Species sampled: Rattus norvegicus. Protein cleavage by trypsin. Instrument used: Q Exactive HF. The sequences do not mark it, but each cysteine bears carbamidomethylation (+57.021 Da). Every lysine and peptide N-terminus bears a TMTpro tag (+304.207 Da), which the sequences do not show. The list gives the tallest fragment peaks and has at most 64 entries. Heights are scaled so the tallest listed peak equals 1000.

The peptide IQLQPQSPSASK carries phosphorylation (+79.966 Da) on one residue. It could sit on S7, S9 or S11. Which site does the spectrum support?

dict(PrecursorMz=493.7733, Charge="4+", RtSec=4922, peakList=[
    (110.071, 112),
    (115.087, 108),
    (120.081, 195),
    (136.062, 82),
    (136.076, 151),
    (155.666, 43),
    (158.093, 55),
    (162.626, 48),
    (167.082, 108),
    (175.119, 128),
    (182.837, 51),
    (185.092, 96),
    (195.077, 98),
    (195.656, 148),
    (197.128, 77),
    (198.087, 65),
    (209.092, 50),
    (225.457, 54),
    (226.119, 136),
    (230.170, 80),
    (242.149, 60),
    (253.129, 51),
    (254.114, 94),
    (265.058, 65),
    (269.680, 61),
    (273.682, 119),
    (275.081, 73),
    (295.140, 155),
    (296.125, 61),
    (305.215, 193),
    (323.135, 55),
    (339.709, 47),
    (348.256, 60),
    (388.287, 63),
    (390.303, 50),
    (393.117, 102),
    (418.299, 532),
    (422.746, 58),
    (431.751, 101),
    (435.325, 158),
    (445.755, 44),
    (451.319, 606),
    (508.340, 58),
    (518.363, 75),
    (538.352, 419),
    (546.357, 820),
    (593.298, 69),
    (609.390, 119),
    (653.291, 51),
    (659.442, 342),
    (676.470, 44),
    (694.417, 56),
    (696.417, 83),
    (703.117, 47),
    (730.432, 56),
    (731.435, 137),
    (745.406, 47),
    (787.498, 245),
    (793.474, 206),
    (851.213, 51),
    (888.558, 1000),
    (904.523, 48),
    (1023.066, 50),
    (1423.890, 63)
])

For y4+ at 696.417 and y5+ at 793.474, S7 gives a match and placement on S9 gives none. There is a fit between y2+ at 538.352, y3+ at 609.390 and y5+ at 793.474 and S7, and none between y2+ at 538.352, y3+ at 609.390 and y5+ at 793.474 and S11. S7 is the site: IQLQPQS[+79.9663]PSASK.

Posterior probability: 98%
Ions assigned: int PS-H2O 167.08, int PS 185.09, int QP 226.12, int QL 242.15, int S[+79.9663]P 265.06, y2++ 269.68, intact tag 305.22, y4-H2O++ 339.71, a1+ 390.30, int PQS[+79.9663] 393.12, b1+ 418.30, y6-H3PO4++ 431.75, y1+ 451.32, a2+ 518.36, y2+ 538.35, b2+ 546.36, y8++ 593.30, y3+ 609.39, b3+ 659.44, y4+ 696.42, b4+ 787.50, y5+ 793.47